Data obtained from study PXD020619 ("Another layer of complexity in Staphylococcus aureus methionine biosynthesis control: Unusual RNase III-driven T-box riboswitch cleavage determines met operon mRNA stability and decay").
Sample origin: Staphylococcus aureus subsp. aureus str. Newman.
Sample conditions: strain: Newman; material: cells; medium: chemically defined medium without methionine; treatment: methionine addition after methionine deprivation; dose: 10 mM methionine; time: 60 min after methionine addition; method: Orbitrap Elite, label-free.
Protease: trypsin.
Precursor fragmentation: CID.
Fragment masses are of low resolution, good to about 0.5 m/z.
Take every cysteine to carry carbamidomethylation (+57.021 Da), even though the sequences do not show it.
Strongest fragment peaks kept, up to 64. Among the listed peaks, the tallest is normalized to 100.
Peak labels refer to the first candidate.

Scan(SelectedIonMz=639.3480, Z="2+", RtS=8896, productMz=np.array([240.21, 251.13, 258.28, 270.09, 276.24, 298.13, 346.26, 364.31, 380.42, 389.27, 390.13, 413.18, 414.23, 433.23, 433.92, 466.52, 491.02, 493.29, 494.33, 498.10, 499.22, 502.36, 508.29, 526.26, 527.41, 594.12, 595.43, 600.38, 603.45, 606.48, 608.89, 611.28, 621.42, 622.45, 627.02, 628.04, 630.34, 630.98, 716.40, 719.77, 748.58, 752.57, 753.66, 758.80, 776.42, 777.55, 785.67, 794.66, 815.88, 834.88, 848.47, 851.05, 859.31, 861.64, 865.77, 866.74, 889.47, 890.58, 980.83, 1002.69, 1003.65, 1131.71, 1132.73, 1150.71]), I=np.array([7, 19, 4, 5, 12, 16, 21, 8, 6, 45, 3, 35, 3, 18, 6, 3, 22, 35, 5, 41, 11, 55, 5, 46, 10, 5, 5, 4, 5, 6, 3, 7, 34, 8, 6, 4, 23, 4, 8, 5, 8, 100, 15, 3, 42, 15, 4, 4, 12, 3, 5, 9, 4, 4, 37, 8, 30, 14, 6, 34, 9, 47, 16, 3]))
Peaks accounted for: 276.24 = y2, 389.27 = y3, 502.36 = y4, 752.57 = y6, 865.77 = y7, 433.23 = y7^2, 491.02 = y8^2, 298.13 = b2, 413.18 = b3, 526.26 = b4, 776.42 = b6, 889.47 = b7, 1002.69 = b8, 1131.71 = b9, 258.28 = y2-H2O, 848.47 = y7-NH3, 508.29 = b4-H2O, 270.09 = a2, 621.42 = b5-H2O or y5-H2O, 630.34 = precursor-H2O^2, 390.13 = y3 M+1, 414.23 = b3 M+1, 527.41 = b4 M+1, 753.66 = y6 M+1, 777.55 = b6 M+1, 866.74 = y7 M+1, 890.58 = b7 M+1, 1003.65 = b8 M+1, 1132.73 = b9 M+1
Suggested sequence: [-17.0265]-QWDLLHLLEK (near certain, 99%)
Modified residues: cyclisation to pyroglutamate on the N-terminus; Molecular formula: C61H92N14O16; Mass error: -0.1 ppm; Matched intensity: 71%; Protein match: Peptidase T (pepT, A6QF52); Protein's organism: Staphylococcus aureus; Neutral mass: 1276.681 Da